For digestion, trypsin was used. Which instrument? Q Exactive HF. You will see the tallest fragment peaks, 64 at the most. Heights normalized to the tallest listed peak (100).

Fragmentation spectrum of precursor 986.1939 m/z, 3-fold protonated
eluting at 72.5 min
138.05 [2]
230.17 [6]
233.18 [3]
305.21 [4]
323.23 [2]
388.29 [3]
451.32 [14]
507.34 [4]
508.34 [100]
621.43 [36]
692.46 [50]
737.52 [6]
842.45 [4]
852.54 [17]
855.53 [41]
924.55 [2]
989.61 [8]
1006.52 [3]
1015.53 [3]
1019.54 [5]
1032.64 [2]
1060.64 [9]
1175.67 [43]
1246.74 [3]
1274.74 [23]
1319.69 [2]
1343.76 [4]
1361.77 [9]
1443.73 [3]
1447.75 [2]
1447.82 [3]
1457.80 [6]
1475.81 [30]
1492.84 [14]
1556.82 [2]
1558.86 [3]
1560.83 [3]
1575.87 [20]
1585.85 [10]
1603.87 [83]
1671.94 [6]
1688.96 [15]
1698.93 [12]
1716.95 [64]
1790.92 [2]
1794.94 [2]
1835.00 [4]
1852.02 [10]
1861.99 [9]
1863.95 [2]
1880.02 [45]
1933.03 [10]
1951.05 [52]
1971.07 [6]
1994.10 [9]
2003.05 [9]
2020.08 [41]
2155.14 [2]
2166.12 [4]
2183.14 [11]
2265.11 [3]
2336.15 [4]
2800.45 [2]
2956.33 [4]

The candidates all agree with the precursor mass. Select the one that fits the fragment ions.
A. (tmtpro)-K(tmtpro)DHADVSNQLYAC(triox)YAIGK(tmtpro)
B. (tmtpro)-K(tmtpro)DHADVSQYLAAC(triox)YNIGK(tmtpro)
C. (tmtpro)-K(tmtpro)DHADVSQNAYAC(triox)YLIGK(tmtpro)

Chosen: A ((tmtpro)-K(tmtpro)DHADVSNQLYAC(triox)YAIGK(tmtpro)). Match counts for b and y ions: 20 for A, 11 for B and 12 for C.

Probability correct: 0.90
Identified fragments: y1+ at 451.32, y2+ at 508.34, y3+ at 621.43, y4+ at 692.46, y5+ at 855.53, y6+ at 1006.52, b1+ at 737.52, b2+ at 852.54, b3+ at 989.61, b4+ at 1060.64, b5+ at 1175.67, b6+ at 1274.74, b7+ at 1361.77, b8+ at 1475.81, b9+ at 1603.87, b10+ at 1716.95, b11+ at 1880.02, b12+ at 1951.05, b14+ at 2265.11, b15+ at 2336.15, b7-H2O+ at 1343.76, b8-H2O+ at 1457.80, b9-H2O+ at 1585.85, b10-H2O+ at 1698.93, b11-H2O+ at 1861.99, b12-H2O+ at 1933.03, a4+ at 1032.64, a6+ at 1246.74, a8+ at 1447.82, a9+ at 1575.87, a10+ at 1688.96, a11+ at 1852.02, cleaved tag at 305.21